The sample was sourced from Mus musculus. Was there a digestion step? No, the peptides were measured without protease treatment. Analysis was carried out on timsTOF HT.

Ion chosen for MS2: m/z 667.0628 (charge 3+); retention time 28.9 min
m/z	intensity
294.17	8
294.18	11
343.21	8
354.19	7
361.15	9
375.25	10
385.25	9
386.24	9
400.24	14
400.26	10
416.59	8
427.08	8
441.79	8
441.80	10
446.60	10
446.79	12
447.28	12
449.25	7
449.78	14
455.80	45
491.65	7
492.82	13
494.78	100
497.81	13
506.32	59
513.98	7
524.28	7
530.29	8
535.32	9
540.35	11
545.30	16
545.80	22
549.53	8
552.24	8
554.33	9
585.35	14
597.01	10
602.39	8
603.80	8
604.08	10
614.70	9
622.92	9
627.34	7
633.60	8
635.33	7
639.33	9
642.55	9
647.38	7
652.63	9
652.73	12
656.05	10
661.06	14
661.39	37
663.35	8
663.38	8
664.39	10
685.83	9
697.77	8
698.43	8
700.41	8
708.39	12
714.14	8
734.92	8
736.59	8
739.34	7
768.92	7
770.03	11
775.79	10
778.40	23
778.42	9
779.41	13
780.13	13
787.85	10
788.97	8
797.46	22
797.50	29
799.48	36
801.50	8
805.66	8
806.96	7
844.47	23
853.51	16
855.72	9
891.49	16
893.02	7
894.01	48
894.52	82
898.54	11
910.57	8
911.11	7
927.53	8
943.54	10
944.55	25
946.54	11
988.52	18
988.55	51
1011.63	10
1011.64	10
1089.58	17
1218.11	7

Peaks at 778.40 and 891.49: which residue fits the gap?
Peak-to-peak difference 113.09; matches leucine or isoleucine (L/I), residue mass 113.08.

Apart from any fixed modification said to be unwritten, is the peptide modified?
No reportable modification.

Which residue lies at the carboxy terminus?
It is lysine (K).

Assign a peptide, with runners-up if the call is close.
LVVSRNKLTPLDQQLFK - 0.99

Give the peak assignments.
ion	m/z
y2	294.18
y4	535.32
y5	663.38
y6	778.40
y7	891.49
y8	988.55
y8++	494.78
y9	1089.58
y9++	545.30
y14++	844.47
y15++	894.01
y16++	943.54
b7	797.50
b8	910.57
b8++	455.80
b9	1011.63
b9++	506.32
b15++	853.51
b8-H2O++	446.79
b8-NH3++	447.28
b9-NH3++	497.81
b11-H2O++	602.39
p-H2O+++	661.06
p-NH3+++	661.39
int(VSR)	343.21
y15++ isotope	894.52

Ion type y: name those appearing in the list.
y2, y4, y5, y6, y7, y8, y9, y14, y15 and y16.

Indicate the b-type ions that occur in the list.
b7, b8, b9 and b15.

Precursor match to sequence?
That is an error of +2.0 ppm, since the calculated m/z is 667.0615.